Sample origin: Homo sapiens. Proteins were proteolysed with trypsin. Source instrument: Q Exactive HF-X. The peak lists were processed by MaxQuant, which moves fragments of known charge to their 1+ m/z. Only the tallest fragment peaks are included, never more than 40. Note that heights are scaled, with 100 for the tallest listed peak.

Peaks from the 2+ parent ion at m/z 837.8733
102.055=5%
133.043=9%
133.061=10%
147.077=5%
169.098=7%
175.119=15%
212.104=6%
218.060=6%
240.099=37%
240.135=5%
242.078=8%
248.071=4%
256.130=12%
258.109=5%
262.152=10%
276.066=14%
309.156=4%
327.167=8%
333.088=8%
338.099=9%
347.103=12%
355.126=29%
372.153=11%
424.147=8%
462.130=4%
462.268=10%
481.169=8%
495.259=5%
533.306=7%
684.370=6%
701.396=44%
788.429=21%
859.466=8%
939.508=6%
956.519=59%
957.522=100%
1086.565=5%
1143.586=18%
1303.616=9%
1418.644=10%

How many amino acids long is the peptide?
Length: 16 residues.

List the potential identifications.
EQDC[Carbamidomethyl]GEPASPAASISR 99%

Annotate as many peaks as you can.
a1 102.055; C(cam) immonium 133.043; int(PA) 169.098; y1 175.119; int(C[Carbamidomethyl]G) 218.060; b2-H2O 240.099; int(PAA) 240.135; int(DC[Carbamidomethyl]-CO) 248.071; int(PAS) 256.130; b2 258.109; y2 262.152; int(DC[Carbamidomethyl]) 276.066; int(ASPA) 327.167; int(DC[Carbamidomethyl]G) 333.088; int(C[Carbamidomethyl]GE) 347.103; b3-H2O 355.126; int(DC[Carbamidomethyl]GE) 462.130; y4 462.268; int(PASPAA) 495.259; y5 533.306; y7-NH3 684.370; y7 701.396; y8 788.429; y9 859.466; y10 956.519